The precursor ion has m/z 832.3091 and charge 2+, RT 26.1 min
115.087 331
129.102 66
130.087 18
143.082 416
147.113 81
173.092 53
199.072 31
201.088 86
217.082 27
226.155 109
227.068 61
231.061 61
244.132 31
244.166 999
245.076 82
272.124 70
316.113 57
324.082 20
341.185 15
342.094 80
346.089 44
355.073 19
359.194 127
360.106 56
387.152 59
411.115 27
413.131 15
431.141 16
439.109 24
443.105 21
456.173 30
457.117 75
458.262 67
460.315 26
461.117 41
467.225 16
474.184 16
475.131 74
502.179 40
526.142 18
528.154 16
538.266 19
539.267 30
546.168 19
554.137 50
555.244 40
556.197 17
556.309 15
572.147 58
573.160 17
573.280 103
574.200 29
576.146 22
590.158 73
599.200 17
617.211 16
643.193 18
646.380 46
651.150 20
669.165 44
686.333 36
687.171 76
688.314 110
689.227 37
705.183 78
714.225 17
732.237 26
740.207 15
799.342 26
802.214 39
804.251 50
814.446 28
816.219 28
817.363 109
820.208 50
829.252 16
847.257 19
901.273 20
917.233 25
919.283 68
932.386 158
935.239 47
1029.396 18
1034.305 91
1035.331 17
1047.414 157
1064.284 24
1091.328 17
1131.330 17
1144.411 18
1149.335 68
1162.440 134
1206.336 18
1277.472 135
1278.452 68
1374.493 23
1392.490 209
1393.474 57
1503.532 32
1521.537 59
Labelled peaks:
y1 147.113
y2 244.166
y3 359.194
y4 458.262
y6 688.314
y7 817.363
y8 932.386
y9 1047.414
y10 1162.440
y11 1277.472
y12 1392.490
y13 1521.537
b2 143.082
b3 272.124
b4 387.152
b5 502.179
b6 617.211
b7 732.237
b8 847.257
b10 1091.328
y1-H2O 129.102
y1-NH3 130.087
y2-H2O 226.155
y3-H2O 341.185
y7-H2O 799.342
y9-H2O 1029.396
y12-H2O 1374.493
y13-H2O 1503.532
b6-H2O 599.200
b7-H2O 714.225
b8-H2O 829.252
a2 115.087
a3 244.132
a5 474.184
int(AE-CO) 173.092
int(AE) 201.088
int(ED-CO) 217.082
int(ED-H2O) 227.068
int(DD) 231.061
int(ED) 245.076
int(AED) 316.113
int(EDD-H2O) 342.094
int(DDD) 346.089
int(EDD) 360.106
int(AEDD) 431.141
int(DDDD) 461.117
int(EDDD) 475.131
Call: AAEDDDDDEDDVDPK
Certainty: 0.99
Next best: none found
Modifications: none; Error: +1.2 ppm; Intensity explained: 70%; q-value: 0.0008; Source protein: Prothymosin alpha-A (ptmaa, Q6NV32); Protein positions: 85-99; Species: Danio rerio; Precursor neutral mass: 1662.604 Da

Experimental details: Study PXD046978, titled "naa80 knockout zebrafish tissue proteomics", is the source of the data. In terms of species, the sample is from Danio rerio. The sample: material: gut; genotype: wild type. The proteins were cleaved with trypsin. Spectra were recorded on Orbitrap Exploris 480 using HCD fragmentation.